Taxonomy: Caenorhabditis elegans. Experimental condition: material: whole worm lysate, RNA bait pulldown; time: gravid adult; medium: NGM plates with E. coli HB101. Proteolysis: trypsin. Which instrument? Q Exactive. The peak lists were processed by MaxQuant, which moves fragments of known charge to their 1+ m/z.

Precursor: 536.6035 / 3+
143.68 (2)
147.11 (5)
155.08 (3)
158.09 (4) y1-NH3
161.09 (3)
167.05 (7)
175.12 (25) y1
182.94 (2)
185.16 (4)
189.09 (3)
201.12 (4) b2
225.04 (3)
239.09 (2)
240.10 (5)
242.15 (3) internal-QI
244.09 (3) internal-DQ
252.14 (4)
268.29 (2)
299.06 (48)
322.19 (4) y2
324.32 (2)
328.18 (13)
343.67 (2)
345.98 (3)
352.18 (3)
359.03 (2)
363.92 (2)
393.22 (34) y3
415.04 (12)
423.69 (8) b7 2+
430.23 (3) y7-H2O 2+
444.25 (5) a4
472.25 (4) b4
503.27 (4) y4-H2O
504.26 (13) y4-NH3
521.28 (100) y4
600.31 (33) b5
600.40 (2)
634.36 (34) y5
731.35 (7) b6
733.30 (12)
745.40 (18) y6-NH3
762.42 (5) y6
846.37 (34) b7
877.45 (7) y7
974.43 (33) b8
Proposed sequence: LSRDQMDQIQAFR
Confidence in the match: 0.99
Formula: C67H110N22O22S
Precursor error: +0.1 ppm
Bond coverage: 10 of 12
Protein: Serine/threonine-protein kinase PRP4 homolog (prpf-4, Q19727)
Protein positions: 732-744
Protein's organism: Caenorhabditis elegans
Residues the ladder does not order: L1-S2, R3-D4